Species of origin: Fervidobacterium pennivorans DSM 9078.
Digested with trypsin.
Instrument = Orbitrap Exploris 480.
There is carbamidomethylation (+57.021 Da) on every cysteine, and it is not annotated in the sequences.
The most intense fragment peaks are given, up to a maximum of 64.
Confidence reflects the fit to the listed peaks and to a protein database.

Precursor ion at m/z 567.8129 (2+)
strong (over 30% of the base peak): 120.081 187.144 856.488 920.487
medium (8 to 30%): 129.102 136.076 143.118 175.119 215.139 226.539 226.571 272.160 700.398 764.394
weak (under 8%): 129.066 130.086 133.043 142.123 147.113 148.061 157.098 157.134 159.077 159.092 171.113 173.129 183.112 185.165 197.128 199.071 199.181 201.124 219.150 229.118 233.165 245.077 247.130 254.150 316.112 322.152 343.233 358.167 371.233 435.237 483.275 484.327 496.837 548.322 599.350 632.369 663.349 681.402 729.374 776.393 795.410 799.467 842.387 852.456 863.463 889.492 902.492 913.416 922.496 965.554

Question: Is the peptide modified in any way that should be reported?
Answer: Yes, oxidation on M9.

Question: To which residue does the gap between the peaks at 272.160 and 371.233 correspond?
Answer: Measured gap 99.073 versus residue mass 99.068: a match to valine (V).

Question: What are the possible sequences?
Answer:
1. TLGVTDLIM(ox)R | 99%

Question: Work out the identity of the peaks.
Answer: internal GV-CO (129.102) | internal LG-CO (143.118) | internal GV (157.098) | internal LG (171.113) | internal VT-CO (173.129) | y1 (175.119) | internal VT-H2O (183.112) | a2 (187.144) | b2-H2O (197.128) | internal VT (201.124) | b2 (215.139) | internal DL (229.118) | b3-H2O (254.150) | b3 (272.160) | y2 (322.152) | a4 (343.233) | b4 (371.233) | y3 (435.237) | y4-CH4SO (484.327) | y4 (548.322) | y5-CH4SO (599.350) | y5 (663.349) | y6-CH4SO (700.398) | y6 (764.394) | y7-CH4SO (799.467) | y8-CH4SO (856.488) | y7 (863.463) | y8 (920.487)

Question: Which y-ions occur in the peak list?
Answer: y1, y2, y3, y4, y5, y6, y7 and y8.